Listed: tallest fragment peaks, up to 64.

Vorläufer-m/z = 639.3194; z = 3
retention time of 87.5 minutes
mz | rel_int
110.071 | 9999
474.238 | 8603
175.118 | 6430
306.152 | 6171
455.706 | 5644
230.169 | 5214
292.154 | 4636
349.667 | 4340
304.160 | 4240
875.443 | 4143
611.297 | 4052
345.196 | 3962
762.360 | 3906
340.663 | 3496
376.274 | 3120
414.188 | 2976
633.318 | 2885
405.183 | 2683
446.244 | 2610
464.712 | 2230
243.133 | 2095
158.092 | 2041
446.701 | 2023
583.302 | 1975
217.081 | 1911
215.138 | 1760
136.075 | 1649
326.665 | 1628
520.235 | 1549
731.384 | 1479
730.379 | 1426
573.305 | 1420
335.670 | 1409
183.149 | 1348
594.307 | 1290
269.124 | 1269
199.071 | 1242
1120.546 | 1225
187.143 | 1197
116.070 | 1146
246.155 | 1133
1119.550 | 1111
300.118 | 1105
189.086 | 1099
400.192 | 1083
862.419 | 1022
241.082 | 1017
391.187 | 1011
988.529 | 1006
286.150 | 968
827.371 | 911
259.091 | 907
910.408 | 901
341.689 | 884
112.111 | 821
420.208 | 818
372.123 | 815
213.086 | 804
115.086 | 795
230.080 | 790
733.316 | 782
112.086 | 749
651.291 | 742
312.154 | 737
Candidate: (tmt)-DEHSETIIELSEER
Confidence: 0.99
Modified residues: a TMT 6/10/11-plex tag on the N-terminus; Molecular formula: C77[13C]4H131N20[15N]O32; Calculated monoisotopic mass: 1914.9374 Da; Intensity explained: 73%; Bond coverage: 12 of 13; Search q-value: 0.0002; Observed mass: 1914.936 Da
Assigned peaks: 110.071 -> imm. H | 474.238 -> b2 | 175.118 -> y1 | 306.152 -> b3++ | 455.706 -> b6-H2O++ | 230.169 -> whole tag | 349.667 -> b4++ | 304.160 -> y2 | 875.443 -> y7 | 611.297 -> b3 | 345.196 -> b1 | 762.360 -> y6 | 340.663 -> b4-H2O++ | 414.188 -> b5++ | 633.318 -> y5 | 405.183 -> b5-H2O++ | 446.244 -> a2 | 464.712 -> b6++ | 243.133 -> internal-IE | 158.092 -> y1-NH3 | 583.302 -> a3 | 217.081 -> internal-SE | 215.138 -> internal-TI | 520.235 -> y4 | 199.071 -> internal-SE-H2O | 187.143 -> internal-TI-CO | 189.086 -> internal-SE-CO | 862.419 -> b13-H2O++ | 241.082 -> internal-EE-H2O | 988.529 -> y8 | 286.150 -> y2-H2O | 827.371 -> b5 | 259.091 -> internal-EE | 910.408 -> b6-H2O | 112.086 -> imm. R-NH3

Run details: Organism of origin: Homo sapiens. Sample details: strain: MIA PaCa-2; material: cells. Proteolysis: trypsin. Data were collected on Q Exactive.